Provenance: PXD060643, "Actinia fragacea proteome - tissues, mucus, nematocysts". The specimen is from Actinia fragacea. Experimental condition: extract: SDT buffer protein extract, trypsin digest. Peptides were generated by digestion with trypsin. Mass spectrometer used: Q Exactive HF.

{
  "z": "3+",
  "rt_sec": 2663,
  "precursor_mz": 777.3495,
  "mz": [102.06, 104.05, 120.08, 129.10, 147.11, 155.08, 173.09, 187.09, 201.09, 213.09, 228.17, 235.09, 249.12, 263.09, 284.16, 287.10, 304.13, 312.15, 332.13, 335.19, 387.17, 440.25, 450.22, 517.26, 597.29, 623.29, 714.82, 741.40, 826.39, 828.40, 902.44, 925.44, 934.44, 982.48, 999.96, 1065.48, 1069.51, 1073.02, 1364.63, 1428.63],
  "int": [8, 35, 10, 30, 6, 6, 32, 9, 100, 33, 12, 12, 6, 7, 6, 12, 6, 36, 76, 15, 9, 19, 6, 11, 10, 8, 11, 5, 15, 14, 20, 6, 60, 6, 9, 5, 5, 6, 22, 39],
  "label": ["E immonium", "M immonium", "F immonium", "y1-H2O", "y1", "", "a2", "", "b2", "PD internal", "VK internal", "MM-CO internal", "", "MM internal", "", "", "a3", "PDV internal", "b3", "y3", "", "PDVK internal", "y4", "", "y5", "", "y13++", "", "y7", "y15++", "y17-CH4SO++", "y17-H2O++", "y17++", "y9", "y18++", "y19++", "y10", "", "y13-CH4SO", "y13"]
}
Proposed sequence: AEMMPDVKPDM(+15.99)SGVTQFDSTK - near certain, 99%
Mods: oxidation on M11
Elemental formula: C97H156N24O36S3
Theoretical neutral mass: 2329.0276 Da
Error: -0.4 ppm
Intensity explained: 90%
Bonds covered: 12 of 20
Protein match: Microtubule-associated protein futsch-like (LOC116298974, A0A6P8ICI1)
Residues: 115-135
Precursor neutral mass: 2329.027 Da